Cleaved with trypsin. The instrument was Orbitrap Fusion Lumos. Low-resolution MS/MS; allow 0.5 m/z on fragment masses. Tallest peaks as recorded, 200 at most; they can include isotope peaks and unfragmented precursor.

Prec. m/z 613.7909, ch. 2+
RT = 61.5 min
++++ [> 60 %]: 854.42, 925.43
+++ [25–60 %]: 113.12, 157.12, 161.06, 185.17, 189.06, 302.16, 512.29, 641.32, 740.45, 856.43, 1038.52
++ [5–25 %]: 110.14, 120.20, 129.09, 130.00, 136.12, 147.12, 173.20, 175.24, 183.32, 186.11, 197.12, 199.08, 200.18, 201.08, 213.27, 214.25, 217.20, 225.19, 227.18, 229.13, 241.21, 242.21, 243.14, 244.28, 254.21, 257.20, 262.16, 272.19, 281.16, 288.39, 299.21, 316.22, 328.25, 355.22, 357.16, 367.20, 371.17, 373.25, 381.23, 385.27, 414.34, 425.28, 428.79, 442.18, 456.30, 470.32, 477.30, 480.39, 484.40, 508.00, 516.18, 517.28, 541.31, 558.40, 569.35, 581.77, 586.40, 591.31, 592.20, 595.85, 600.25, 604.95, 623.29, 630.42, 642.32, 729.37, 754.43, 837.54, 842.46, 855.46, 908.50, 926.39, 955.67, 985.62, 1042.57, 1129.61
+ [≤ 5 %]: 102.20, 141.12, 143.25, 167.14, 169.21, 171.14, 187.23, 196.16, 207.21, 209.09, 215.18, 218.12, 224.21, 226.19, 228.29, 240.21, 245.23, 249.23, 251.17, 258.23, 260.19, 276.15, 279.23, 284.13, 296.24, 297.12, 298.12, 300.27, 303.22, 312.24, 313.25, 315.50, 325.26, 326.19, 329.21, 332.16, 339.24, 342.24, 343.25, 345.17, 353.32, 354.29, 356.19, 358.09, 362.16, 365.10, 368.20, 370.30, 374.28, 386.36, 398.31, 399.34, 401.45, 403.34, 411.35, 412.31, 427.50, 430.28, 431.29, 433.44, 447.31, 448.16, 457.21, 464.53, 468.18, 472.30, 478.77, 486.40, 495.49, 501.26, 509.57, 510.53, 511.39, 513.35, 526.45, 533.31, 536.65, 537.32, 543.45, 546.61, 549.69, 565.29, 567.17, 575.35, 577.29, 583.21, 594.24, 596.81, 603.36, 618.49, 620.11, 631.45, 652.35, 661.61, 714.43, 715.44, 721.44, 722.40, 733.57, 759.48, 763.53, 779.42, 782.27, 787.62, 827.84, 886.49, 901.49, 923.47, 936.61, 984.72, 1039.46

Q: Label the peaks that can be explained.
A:
147.12  y1 +K
262.16  y2 +D
425.28  y3 +Y
512.29  y4 +S
641.32  y5 +E
740.45  y6 +V
371.17  y6^2
854.42  y7 +N
925.43  y8 +A
1038.52  y9 +L
189.06  b2 +GM
302.16  b3 +L
373.25  b4 +A
586.40  b6 +NV
129.09  y1-18
623.29  y5-18
284.13  b3-18
355.22  b4-18
470.32  b5-17
161.06  a2
345.17  a4
604.95  precursor-18^2
136.12  immonium Y
513.35  y4 M+1
642.32  y5 M+1
855.46  y7 M+1
926.39  y8 M+1
1039.46  y9 M+1

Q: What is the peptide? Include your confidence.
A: GMLANVESYDK
How sure: near certain

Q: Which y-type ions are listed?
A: y1, y2, y3, y4, y5, y6, y7, y8 and y9.

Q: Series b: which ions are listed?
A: b2, b3, b4 and b6.

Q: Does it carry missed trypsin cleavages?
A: Zero missed sites.